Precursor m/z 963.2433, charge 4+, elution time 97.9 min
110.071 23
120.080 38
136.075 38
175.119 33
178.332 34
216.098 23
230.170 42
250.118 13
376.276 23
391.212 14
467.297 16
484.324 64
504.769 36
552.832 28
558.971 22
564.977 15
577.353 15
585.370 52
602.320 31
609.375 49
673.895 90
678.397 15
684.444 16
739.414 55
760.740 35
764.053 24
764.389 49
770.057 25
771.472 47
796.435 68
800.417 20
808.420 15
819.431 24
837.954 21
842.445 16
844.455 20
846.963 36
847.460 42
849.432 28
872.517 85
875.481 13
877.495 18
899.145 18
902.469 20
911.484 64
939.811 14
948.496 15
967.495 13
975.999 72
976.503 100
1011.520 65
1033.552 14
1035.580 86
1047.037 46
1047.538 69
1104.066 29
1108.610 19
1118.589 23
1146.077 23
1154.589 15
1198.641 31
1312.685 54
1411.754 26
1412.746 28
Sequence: [TMT6plex]-GK[TMT6plex]NQAFIEMNTEEAANTMVNYYTSVTPVLR
Match confidence: confident
Alternatives: none close
Intensity explained: 72% | Bond coverage: 22 of 29 | Taxon: Homo sapiens | Residues the ladder does not order: G1-F6, P27-L29
Peak identities:
110.071 23 n/a
120.080 38 imm F
136.075 38 imm Y
175.119 33 y1
178.332 34 n/a
216.098 23 int. NT
230.170 42 intact tag
250.118 13 n/a
376.276 23 n/a
391.212 14 n/a
467.297 16 y4-NH3
484.324 64 y4
504.769 36 n/a
552.832 28 b6(2+)
558.971 22 n/a
564.977 15 n/a
577.353 15 n/a
585.370 52 y5
602.320 31 n/a
609.375 49 b7(2+)
673.895 90 b8(2+)
678.397 15 n/a
684.444 16 y6
739.414 55 b9(2+)
760.740 35 n/a
764.053 24 n/a
764.389 49 n/a
770.057 25 n/a
771.472 47 y7
796.435 68 b10(2+)
800.417 20 n/a
808.420 15 n/a
819.431 24 n/a
837.954 21 b11-H2O(2+)
842.445 16 n/a
844.455 20 n/a
846.963 36 b11(2+)
847.460 42 b11(2+)+i
849.432 28 n/a
872.517 85 y8
875.481 13 n/a
877.495 18 n/a
899.145 18 n/a
902.469 20 b12-H2O(2+)
911.484 64 b12(2+)
939.811 14 n/a
948.496 15 n/a
967.495 13 b13-NH3(2+)
975.999 72 b13(2+)
976.503 100 b13(2+)+i
1011.520 65 b14(2+)
1033.552 14 n/a
1035.580 86 y9
1047.037 46 b15(2+)
1047.538 69 b15(2+)+i
1104.066 29 b16(2+)
1108.610 19 n/a
1118.589 23 n/a
1146.077 23 b17-NH3(2+)
1154.589 15 b17(2+)
1198.641 31 y10
1312.685 54 y11
1411.754 26 y12
1412.746 28 y12+i

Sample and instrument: Sample from Homo sapiens. Experimental condition: material: cultured cells. Digestion of the proteins employed trypsin. Instrument used: Orbitrap Fusion Lumos. Fragmentation used: HCD.